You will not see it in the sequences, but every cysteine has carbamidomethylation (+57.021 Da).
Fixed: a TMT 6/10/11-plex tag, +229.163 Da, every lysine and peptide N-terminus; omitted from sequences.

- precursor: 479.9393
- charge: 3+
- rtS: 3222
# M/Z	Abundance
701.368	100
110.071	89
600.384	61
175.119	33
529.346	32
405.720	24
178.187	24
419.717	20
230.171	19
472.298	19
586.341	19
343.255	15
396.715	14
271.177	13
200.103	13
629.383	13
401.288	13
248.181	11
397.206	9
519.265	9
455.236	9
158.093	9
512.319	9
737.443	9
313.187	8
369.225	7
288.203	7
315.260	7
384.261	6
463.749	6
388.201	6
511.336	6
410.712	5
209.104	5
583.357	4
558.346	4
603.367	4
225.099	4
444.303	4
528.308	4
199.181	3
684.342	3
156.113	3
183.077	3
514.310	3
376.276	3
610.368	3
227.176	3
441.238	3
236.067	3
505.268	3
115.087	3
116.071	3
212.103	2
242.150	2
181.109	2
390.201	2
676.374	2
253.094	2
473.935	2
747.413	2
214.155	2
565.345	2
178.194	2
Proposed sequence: LENN(+0.98)HAQLLR
Assignment confidence: 0.98
Theoretical neutral mass: 1436.7939 Da
Mass error: +1.5 ppm
Share of listed intensity explained: 79%
Backbone bonds with an ion: 9 of 9
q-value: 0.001
From protein: Caveolae-associated protein 2 (CAVIN2, O95810)
Location: 142-151
Peak labels:
y1: 175.119
y2: 288.203
y3: 401.288
y4: 529.346
y5: 600.384
y6: 737.443
y6 2+: 369.225
b1: 343.255
b2: 472.298
b3: 586.341
b4: 701.368
b5 2+: 419.717
b6 2+: 455.236
b7 2+: 519.265
y1-NH3: 158.093
y2-NH3: 271.177
y3-NH3: 384.261
y4-H2O: 511.336
y4-NH3: 512.319
y5-NH3: 583.357
b4-NH3: 684.342
b5-H2O 2+: 410.712
a1: 315.260
a2: 444.303
a3: 558.346
precursor-H2O 3+: 473.935
HA-CO internal: 181.109
LL-CO internal: 199.181
AQ internal: 200.103
HA internal: 209.104
QL-CO internal: 214.155
N(+0.98)H-CO internal: 225.099
LL internal: 227.176
QL internal: 242.150
N(+0.98)H internal: 253.094
AQL internal: 313.187
H immonium: 110.071
intact tag: 230.171

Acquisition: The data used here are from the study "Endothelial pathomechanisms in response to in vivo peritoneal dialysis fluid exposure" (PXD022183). The origin of the sample is Homo sapiens. Enzyme: trypsin. Fragmentation by HCD; spectra measured on Q Exactive.